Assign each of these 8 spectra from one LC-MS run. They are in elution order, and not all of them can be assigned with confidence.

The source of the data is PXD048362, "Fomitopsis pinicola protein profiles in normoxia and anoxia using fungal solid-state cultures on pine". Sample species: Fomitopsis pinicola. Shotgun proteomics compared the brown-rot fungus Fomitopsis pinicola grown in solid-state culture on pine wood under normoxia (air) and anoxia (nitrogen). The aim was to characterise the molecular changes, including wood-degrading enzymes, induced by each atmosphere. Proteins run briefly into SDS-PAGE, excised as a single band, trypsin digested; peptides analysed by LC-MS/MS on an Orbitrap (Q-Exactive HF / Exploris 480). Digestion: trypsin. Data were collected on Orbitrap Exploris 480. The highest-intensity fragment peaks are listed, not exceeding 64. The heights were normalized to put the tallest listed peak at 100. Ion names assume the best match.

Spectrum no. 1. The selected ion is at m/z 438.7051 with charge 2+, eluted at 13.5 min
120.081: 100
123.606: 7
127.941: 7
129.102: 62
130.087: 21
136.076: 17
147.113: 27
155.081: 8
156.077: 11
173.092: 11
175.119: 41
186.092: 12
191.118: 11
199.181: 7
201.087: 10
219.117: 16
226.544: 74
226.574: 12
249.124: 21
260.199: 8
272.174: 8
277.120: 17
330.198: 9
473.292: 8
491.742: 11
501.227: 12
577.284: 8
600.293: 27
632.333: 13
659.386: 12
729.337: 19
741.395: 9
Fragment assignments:
- y1, 147.11
- y4, 501.23
- y5, 600.29
- y6, 729.34
- b2, 277.12
- y1-H2O, 129.10
- y1-NH3, 130.09
- a2, 249.12
- imm(F), 120.08
Proposed peptides: {"FEVC[+57.0215]GHK": "favoured, 80%", "something unlisted": "outside chance, 20%"}

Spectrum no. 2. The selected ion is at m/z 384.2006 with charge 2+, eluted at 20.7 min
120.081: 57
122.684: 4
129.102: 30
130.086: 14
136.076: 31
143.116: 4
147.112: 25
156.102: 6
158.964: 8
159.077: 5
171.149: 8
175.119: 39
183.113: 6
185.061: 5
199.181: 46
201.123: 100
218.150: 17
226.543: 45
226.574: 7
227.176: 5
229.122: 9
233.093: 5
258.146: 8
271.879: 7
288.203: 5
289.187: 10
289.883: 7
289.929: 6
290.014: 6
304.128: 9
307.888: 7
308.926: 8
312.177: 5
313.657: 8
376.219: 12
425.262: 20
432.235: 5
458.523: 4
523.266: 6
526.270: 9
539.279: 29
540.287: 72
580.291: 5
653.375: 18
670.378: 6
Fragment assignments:
- y1, 147.11
- y2, 218.15
- y3, 289.19
- y4, 376.22
- y5, 539.28
- b2, 229.12
- y1-H2O, 129.10
- y1-NH3, 130.09
- a2, 201.12
- imm(Y), 136.08
Proposed peptides: {"DIYSAAK": "probable, 85%", "something unlisted": "outside chance, 15%"}
Error: +0.7 ppm | From protein: Isocitrate dehydrogenase [NAD] subunit 2, mitochondrial (FOMPIDRAFT_1022325, S8EFI1)

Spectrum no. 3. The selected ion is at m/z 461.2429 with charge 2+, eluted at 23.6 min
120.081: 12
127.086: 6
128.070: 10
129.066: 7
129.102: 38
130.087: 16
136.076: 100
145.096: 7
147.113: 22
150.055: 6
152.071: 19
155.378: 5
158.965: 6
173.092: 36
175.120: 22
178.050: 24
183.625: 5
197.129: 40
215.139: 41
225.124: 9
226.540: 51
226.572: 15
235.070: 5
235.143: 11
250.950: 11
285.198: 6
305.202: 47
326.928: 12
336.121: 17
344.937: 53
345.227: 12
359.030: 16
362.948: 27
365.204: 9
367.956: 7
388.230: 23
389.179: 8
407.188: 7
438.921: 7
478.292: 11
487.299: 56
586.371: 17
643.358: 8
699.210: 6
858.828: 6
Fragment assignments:
- y1, 175.12
- y4, 388.23
- y5, 487.30
- y6, 586.37
- b3, 336.12
- imm(Y), 136.08
Proposed peptides: {"GDYVVAAAR": "favoured, 75%", "something unlisted": "outside chance, 25%"}

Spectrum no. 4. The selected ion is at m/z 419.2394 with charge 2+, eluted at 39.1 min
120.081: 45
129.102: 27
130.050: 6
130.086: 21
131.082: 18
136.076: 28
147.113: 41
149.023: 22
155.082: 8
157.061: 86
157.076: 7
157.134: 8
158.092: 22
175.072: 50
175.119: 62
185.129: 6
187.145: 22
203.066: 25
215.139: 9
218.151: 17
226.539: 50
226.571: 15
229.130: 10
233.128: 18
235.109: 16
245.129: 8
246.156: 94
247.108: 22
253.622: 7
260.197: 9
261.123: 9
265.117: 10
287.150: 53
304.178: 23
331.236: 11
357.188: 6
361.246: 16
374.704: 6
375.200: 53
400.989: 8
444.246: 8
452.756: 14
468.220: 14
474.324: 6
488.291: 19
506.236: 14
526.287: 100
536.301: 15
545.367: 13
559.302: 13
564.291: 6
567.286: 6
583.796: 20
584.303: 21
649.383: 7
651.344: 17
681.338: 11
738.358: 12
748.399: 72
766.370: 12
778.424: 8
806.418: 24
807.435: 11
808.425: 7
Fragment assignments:
- y1, 147.11
- y2, 260.20
- y3, 361.25
- y4, 474.32
- y5, 545.37
- y1-H2O, 129.10
- y1-NH3, 130.09
- a2, 265.12
- imm(Y), 136.08
Proposed peptides: {"EYALTIK": "probable, 85%", "something unlisted": "outside chance, 15%"}
Error: -0.1 ppm | From protein: Piwi domain-containing protein (FOMPIDRAFT_1026619, S8DHV9)
Likely also present: SDFRPYLEAR/3 at m/z 418.55, with y1 175.12, b2 203.07, y2 246.16, y3 375.20, b4 506.24, y5 651.34, y6 748.40

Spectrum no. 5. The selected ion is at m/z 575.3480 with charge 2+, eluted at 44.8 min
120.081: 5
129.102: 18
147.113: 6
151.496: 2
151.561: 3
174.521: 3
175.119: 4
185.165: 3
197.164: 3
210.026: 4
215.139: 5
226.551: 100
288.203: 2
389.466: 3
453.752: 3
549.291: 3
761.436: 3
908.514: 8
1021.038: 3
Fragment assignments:
- y1, 147.11
- y5, 549.29
- y7, 761.44
- y8, 908.51
- y1-H2O, 129.10
- imm(F), 120.08
Proposed peptides: {"KLFIVISSDK": "probable, 90%"}
Error: +0.8 ppm | From protein: ATP synthase subunit gamma, mitochondrial (FOMPIDRAFT_1022554, S8FYH9)

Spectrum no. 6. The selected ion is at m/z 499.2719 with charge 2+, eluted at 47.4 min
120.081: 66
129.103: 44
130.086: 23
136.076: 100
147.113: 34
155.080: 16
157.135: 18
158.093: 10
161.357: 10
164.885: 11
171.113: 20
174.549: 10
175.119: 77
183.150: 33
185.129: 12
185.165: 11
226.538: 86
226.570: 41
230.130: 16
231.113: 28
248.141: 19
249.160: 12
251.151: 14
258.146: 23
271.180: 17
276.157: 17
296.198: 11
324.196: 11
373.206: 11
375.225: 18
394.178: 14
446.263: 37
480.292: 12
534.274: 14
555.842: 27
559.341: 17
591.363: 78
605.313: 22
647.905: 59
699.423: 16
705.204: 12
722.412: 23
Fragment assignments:
- y1, 147.11
- y2, 276.16
- y3, 375.23
- y4, 446.26
- y6, 722.41
- y1-H2O, 129.10
- y1-NH3, 130.09
- y2-H2O, 258.15
- b4-H2O, 534.27
- b5-H2O, 605.31
- a2, 248.14
- imm(F), 120.08
- imm(Y), 136.08
Proposed peptides: {"QFYIAVEK": "secure, 98%"}
Error: +1.2 ppm

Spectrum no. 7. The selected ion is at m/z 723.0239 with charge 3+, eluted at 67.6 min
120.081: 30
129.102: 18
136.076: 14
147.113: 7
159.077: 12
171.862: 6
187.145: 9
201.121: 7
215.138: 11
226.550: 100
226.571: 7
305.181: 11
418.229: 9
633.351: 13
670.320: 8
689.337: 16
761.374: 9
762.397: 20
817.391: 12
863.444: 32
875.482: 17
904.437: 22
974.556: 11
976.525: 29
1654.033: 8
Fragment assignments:
- y1, 147.11
- y6, 689.34
- y8, 817.39
- y9, 904.44
- b7, 863.44
- b8, 976.53
- y1-H2O, 129.10
- y2-NH3, 201.12
- imm(F), 120.08
Proposed peptides: {"LFRPDSFITGESGAGNNWAK": "probable, 85%", "something unlisted": "outside chance, 15%"}
Error: +0.2 ppm | From protein: Tubulin beta chain (FOMPIDRAFT_1021375, S8G5U6)

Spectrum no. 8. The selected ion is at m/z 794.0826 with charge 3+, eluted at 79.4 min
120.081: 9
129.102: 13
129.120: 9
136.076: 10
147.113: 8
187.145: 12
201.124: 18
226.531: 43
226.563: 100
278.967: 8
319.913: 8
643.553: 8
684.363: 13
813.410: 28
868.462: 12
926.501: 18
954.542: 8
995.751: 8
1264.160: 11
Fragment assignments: -
Proposed peptides: no confident match